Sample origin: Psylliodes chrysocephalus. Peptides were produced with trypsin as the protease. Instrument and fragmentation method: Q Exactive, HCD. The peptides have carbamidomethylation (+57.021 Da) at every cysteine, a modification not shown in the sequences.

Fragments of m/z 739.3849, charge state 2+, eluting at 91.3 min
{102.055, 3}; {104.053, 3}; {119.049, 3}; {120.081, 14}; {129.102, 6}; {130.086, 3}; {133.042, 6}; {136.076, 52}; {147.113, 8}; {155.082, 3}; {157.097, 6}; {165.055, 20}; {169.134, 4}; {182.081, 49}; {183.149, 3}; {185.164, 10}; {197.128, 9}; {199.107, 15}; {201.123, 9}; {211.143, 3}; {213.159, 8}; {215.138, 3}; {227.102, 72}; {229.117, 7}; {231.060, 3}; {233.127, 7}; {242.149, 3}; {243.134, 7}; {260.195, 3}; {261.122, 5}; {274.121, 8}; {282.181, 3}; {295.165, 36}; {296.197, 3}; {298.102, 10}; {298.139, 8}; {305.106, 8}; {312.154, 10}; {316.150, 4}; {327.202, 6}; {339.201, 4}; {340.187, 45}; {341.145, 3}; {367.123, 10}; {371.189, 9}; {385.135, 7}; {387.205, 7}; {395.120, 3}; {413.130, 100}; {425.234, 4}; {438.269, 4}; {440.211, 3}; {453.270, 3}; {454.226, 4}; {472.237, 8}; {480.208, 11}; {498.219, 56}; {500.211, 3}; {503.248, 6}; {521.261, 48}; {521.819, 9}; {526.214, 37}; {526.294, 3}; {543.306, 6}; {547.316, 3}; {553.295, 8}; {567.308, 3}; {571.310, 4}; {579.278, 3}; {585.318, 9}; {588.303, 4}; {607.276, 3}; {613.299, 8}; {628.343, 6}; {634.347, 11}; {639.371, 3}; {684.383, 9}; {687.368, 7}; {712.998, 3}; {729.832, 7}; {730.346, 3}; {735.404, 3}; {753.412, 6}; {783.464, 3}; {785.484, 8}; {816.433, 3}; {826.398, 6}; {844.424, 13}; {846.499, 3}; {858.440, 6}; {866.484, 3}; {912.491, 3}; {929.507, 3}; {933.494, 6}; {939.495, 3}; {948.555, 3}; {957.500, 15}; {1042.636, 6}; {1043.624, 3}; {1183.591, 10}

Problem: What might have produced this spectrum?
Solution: VGVDSILCLPELY [99%]

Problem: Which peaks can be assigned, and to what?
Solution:
imm. Y 136.076
y1 182.081
y4 521.261
int. LPE 340.187
y2 295.165
b9 957.500
b8 844.424
y5 634.347
b11 1183.591
b4 371.189
b7 684.383
b6-H2O 553.295
int. DSI-H2O 298.139
int. ILC 387.205
y4-H2O 503.248
a2 129.102
b8-H2O 826.398
imm. C(cam) 133.042
b2 157.097
b6 571.310
int. DSI 316.150
imm. E 102.055
int. LPEL 453.270
b9-H2O 939.495
b5-H2O 440.211
a9 929.507
a8 816.433

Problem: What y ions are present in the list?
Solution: y1, y2, y4 and y5.

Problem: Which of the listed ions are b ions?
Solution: b2, b4, b6, b7, b8, b9 and b11.

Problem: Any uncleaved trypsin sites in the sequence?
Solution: Zero.

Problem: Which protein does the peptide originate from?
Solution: N-acetylneuraminate lyase (PSYICH_LOCUS7811, A0A9P0CSU4), residues 100 to 112.